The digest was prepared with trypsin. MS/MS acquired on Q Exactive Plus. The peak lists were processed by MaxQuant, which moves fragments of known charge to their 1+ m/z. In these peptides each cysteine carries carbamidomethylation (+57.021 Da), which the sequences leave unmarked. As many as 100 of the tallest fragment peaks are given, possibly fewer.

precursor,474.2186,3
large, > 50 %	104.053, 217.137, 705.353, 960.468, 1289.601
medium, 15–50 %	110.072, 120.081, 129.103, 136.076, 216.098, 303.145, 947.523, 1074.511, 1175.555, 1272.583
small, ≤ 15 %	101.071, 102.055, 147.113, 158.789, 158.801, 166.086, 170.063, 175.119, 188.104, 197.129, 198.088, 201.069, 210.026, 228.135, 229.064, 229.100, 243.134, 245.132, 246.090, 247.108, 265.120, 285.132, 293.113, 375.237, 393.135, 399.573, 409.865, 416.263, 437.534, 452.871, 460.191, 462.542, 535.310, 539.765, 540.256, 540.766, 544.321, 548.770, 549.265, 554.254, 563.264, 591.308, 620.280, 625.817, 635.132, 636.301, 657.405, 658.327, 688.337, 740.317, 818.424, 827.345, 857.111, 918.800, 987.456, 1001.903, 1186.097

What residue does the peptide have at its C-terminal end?
F = phenylalanine.

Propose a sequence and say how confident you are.
MNTNPSRGPYHF
Certainty: confident, 99%

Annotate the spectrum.
166.086 y1; 303.145 y2; 563.264 y4; 620.280 y5; 960.468 y8; 1074.511 y9; 1175.555 y10; 1289.601 y11; 246.090 b2; 285.132 y2-H2O; 1272.583 y11-NH3; 636.301 y11-H2O 2+; 229.064 b2-NH3; 188.104 internal-NT-CO; 198.088 internal-NT-H2O; 216.098 internal-NT; 658.327 internal-PSRGPY; 104.053 Imm-M; 110.072 Imm-H; 120.081 Imm-F; 136.076 Imm-Y